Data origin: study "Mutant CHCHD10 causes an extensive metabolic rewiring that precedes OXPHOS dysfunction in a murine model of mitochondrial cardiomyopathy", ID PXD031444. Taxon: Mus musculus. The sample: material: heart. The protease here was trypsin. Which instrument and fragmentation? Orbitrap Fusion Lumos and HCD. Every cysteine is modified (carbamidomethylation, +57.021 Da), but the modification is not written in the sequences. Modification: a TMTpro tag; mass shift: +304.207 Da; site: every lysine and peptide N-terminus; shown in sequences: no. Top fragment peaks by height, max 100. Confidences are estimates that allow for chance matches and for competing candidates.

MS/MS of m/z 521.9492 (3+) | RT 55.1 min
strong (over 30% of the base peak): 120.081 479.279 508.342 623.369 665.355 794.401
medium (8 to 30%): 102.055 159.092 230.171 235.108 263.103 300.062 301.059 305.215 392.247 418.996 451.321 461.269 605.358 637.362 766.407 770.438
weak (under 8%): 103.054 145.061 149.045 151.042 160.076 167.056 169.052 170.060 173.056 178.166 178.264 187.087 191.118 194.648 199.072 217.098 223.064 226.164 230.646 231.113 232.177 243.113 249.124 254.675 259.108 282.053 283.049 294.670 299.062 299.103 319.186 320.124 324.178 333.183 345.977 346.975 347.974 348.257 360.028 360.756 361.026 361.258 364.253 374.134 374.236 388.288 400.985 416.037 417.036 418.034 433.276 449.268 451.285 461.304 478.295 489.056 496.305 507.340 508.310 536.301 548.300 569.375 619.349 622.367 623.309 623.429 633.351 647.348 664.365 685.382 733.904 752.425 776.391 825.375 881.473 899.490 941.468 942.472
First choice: SSWEFDGK
Conf.: confident, 99%
Runners-up: -
Theoretical neutral mass: 1562.8226 Da
Precursor mass error: +2.0 ppm
Intensity explained: 72%
Fragment ions: 120.081 is immonium F, 508.342 is y2, 794.401 is b4, 623.369 is y3, 665.355 is b3, 479.279 is b2, 159.092 is immonium W, 451.321 is y1, 637.362 is a3, 392.247 is b1, 770.438 is y4, 102.055 is immonium E, 305.215 is whole tag, 766.407 is a4, 605.358 is y3-H2O, 263.103 is int(FD), 461.269 is b2-H2O, 235.108 is int(FD-CO), 647.348 is b3-H2O, 451.285 is a2, 752.425 is y4-H2O, 364.253 is a1, 254.675 is y2^2, 173.056 is int(DG), 226.164 is y1^2, 776.391 is b4-H2O, 881.473 is y5-H2O, 145.061 is int(DG-CO), 320.124 is int(FDG), 941.468 is b5